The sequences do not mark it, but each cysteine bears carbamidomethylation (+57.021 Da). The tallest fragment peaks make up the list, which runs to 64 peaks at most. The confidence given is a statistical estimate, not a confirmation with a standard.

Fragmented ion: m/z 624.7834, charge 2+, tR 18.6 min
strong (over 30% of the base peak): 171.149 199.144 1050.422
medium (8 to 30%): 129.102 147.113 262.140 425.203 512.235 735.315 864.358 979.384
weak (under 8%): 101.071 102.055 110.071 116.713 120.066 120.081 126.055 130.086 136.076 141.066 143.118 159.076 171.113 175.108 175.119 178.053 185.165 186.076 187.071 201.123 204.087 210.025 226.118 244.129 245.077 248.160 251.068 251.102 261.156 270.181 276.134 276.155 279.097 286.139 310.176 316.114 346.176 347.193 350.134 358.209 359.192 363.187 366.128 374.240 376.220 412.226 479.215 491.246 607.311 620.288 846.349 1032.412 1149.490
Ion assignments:
| m/z | ion |
|---|---|
| 147.113 | y1 |
| 248.160 | y2 |
| 376.220 | y3 |
| 491.246 | y4 |
| 620.288 | y5 |
| 735.315 | y6 |
| 864.358 | y7 |
| 979.384 | y8 |
| 1050.422 | y9 |
| 1149.490 | y10 |
| 199.144 | b2 |
| 270.181 | b3 |
| 129.102 | y1-H2O |
| 130.086 | y1-NH3 |
| 358.209 | y3-H2O |
| 359.192 | y3-NH3 |
| 846.349 | y7-H2O |
| 1032.412 | y9-H2O |
| 171.149 | a2 |
| 143.118 | int VA-CO |
| 159.076 | int AD-CO |
| 171.113 | int VA |
| 187.071 | int AD |
| 245.077 | int DE |
| 286.139 | int VAD |
| 316.114 | int ADE |
| 101.071 | Imm-Q |
| 102.055 | Imm-E |
Proposed peptide: VVADEDEDQTK (prob. 0.99)
Molecular formula: C50H81N13O24 | Calculated monoisotopic mass: 1247.5517 Da | Mass error: +0.4 ppm | Matched intensity: 70% | Cleavages seen: 10 of 10 | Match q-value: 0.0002 | Protein's organism: Porites lobata | Residues whose order the peaks leave open: none

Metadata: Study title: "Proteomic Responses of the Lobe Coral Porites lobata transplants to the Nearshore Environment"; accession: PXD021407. The sample under study is from Porites lobata. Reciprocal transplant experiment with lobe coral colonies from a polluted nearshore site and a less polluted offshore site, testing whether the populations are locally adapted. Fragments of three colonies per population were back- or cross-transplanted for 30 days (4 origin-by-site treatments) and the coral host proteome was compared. Coral host S9 fraction in 6 M urea, centrifuged to remove zooxanthellae; reduced, alkylated, trypsin-digested; nanoLC C18 (5-35% acetonitrile, 90 min) on Q Exactive, top-20 DDA, triplicate injections, QC every 5th injection. The sample: material: coral fragment; extract: host S9 post-mitochondrial protein fraction, tryptic digest. Cleaved with trypsin. MS/MS on Q Exactive, fragmentation by HCD.